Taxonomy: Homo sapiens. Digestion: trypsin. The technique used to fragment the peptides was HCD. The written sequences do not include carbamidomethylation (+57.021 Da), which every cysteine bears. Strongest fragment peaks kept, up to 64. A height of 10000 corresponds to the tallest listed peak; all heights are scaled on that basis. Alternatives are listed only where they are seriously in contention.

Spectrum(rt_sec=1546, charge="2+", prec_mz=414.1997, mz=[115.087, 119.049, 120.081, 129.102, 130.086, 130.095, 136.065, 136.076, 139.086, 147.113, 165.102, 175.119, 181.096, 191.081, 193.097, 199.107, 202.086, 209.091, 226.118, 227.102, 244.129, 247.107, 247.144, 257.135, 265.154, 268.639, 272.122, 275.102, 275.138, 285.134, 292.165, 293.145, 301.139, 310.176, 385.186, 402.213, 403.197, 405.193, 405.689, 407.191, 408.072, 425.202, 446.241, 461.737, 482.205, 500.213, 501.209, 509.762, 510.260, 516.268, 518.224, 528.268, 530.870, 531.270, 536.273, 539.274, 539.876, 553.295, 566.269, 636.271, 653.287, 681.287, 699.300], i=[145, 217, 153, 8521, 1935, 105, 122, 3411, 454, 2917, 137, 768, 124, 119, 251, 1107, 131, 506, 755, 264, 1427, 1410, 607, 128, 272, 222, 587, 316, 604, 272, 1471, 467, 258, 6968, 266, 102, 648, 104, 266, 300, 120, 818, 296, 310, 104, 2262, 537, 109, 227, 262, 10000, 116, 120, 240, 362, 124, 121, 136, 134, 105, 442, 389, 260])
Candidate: (pyro)-QYKDYK
Conf.: 90%
Not ruled out: none found
Modified residues: cyclisation to pyroglutamate on the N-terminus; Theoretical neutral mass: 826.3861 Da; Error: -1.5 ppm; Protein match: Protein arginine N-methyltransferase 1 (PRMT1, Q99873); Location: 207-212; Neutral mass: 826.385 Da
Ions assigned: 129.102: y1-H2O; 130.086: y1-NH3; 136.076: imm. Y; 147.113: y1; 244.129: int(KD); 247.107: a2; 268.639: y4-NH3²⁺; 275.102: b2; 292.165: y2-H2O; 310.176: y2; 385.186: b3-H2O; 403.197: b3; 405.193: precursor-H2O²⁺; 405.689: precursor-NH3²⁺; 407.191: y3-H2O; 425.202: y3; 500.213: b4-H2O; 518.224: b4; 536.273: y4-NH3; 553.295: y4; 653.287: a5; 681.287: b5